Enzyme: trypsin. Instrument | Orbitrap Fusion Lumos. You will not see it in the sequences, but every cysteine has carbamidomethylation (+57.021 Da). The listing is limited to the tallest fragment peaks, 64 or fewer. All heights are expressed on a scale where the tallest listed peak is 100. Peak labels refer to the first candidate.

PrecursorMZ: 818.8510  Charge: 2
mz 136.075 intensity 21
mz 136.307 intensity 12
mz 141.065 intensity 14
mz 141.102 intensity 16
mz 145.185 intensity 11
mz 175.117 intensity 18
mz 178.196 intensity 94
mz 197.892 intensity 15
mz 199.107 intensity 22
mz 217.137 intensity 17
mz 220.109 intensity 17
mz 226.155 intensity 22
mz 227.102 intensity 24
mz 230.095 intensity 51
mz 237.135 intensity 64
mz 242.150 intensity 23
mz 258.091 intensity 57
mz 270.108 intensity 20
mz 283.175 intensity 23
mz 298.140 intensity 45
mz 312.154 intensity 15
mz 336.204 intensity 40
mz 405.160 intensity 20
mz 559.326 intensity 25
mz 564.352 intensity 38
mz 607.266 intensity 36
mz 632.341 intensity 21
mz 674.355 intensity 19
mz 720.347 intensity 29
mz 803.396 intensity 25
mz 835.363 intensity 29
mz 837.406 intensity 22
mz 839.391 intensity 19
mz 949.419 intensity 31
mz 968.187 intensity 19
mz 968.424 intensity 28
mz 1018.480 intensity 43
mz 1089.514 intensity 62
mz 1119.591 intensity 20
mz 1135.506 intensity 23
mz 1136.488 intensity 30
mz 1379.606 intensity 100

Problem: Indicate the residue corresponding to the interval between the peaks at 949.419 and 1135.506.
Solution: The gap comes to 186.087. The residue that fits is tryptophan (W), residue mass 186.079.

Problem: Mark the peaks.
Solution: 175.117 y1 +R; 607.266 y5; 720.347 y6 +I; 835.363 y7 +D; 949.419 y8 +N; 1135.506 y9 +W; 1379.606 y11 +PF; 258.091 b2 +PC; 230.095 a2; 405.160 internal CPF

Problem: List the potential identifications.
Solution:
#1 PCPFWNDISQCGR (confidence 0.99)

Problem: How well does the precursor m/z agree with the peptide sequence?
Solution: The m/z calculates to 818.8534, so the error is -2.9 ppm.

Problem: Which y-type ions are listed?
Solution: y1, y5, y6, y7, y8, y9 and y11.

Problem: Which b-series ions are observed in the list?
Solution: b2.